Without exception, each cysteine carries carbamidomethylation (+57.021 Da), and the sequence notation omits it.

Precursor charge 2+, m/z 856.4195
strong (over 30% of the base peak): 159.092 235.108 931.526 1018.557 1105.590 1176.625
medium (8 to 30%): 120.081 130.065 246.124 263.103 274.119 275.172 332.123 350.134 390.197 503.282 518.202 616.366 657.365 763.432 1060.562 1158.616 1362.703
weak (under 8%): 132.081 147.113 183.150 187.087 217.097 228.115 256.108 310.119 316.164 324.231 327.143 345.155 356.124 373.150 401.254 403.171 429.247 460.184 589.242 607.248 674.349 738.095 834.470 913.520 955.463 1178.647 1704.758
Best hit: DFSWASSPAFILDGAK
Estimated confidence: 0.99
Modifications: none; Chemical formula: C80H114N18O24; Calculated mass: 1710.8253 Da; Share of listed intensity explained: 90%; Bond coverage: 13 of 15; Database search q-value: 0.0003; Neutral mass: 1710.824 Da; Order not shown by the fragments: D1-F2, G14-A15
Ions assigned: 147.113 y(1), 275.172 y(3), 390.197 y(4), 503.282 y(5), 616.366 y(6), 763.432 y(7), 834.470 y(8), 931.526 y(9), 1018.557 y(10), 1105.590 y(11), 1176.625 y(12), 1362.703 y(13), 263.103 b(2), 350.134 b(3), 607.248 b(5), 913.520 y(9)-18, 1158.616 y(12)-18, 332.123 b(3)-18, 518.202 b(4)-18, 589.242 b(5)-18, 235.108 a(2), 246.124 internal SW-28, 256.108 internal SW-18, 274.119 internal SW, 316.164 internal PAF, 327.143 internal SWA-18, 345.155 internal SWA, 429.247 internal PAFI, 120.081 Imm-F, 159.092 Imm-W

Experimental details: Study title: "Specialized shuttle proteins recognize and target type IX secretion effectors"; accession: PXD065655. The sample analysed here came from Flavobacterium johnsoniae. The sample: strain: CJ1827 (streptomycin-resistant derivative of ATCC 17061); material: cell lysate; medium: Casitone Yeast Extract (CYE); extract: anti-GFP co-immunoprecipitation after DSSO cross-linking. Digestion of the proteins employed trypsin. Data were collected on Q Exactive Plus. The peak lists were processed by MaxQuant, which moves fragments of known charge to their 1+ m/z.